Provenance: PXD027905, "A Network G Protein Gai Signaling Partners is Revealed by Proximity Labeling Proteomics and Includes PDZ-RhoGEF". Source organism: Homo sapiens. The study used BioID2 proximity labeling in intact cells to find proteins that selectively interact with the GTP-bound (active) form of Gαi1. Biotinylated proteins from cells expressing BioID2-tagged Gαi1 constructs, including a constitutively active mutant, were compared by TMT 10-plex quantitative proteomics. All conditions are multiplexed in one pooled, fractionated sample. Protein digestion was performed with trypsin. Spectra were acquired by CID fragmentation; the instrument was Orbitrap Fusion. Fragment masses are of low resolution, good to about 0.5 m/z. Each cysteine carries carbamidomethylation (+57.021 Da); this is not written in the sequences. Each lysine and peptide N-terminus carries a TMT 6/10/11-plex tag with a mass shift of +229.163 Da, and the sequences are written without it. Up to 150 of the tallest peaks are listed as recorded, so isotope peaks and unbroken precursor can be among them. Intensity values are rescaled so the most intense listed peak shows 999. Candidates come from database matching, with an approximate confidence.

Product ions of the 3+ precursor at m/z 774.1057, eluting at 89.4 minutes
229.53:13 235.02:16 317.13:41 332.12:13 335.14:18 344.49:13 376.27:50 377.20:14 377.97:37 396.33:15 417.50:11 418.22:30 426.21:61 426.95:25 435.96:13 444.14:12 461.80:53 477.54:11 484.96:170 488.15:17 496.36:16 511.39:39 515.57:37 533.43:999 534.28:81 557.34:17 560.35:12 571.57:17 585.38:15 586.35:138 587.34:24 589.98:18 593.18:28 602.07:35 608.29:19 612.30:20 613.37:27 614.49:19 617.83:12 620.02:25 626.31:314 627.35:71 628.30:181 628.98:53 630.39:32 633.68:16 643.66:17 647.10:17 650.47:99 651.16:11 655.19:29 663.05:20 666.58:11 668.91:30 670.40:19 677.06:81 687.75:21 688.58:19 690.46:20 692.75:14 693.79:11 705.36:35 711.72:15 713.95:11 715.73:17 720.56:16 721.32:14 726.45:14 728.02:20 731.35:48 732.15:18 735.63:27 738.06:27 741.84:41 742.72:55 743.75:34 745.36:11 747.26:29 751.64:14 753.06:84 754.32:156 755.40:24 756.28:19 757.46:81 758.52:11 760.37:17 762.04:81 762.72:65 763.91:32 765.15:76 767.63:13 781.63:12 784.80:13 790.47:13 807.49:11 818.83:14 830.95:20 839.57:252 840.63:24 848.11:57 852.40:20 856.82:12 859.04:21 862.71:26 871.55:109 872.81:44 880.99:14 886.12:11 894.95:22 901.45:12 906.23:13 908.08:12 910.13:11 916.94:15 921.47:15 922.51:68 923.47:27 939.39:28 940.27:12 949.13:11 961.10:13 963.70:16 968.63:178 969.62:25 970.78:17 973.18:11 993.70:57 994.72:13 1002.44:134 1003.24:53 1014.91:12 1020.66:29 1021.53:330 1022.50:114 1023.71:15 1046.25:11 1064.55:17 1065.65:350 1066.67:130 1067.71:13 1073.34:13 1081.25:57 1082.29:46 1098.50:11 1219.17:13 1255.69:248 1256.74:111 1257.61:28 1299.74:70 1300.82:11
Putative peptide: SPPDQPAVPHPPPSTPIK
Confidence in the match: very strong
Modifications: only the fixed ones; Formula: C101[13C]8H172N24[15N]2O29; Theoretical neutral mass: 2319.2993 Da; Precursor mass error: -1.7 ppm; Explained intensity: 58%; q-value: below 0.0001; Measured neutral mass: 2319.295 Da; Order taken from the database: P2-D4, P13-T15, P16-I17
What each peak is: 533.43 is y(8) 2+; 1065.65 is y(8); 1021.53 is b(8); 626.31 is b(4); 1255.69 is b(10); 628.30 is b(10) 2+; 968.63 is y(7); 754.32 is b(5); 586.35 is y(3); 1002.44 is y(17) 2+; 1066.67 is y(8) isotope; 1022.50 is b(8) isotope; 1256.74 is b(10) isotope; 871.55 is y(6); 650.47 is y(10) 2+; 757.46 is y(5)-NH3; 677.06 is b(11) 2+; 627.35 is b(4) isotope; 1299.74 is y(10); 922.51 is b(7); 848.11 is y(14) 2+; 376.27 is y(1); 317.13 is b(1); 602.07 is y(9) 2+; 735.63 is y(12) 2+; 923.47 is b(7) isotope; 969.62 is y(7) isotope; 587.34 is y(3) isotope; 755.40 is b(5) isotope; 377.20 is y(1) isotope; 758.52 is y(5)-NH3 isotope; 1300.82 is y(10) isotope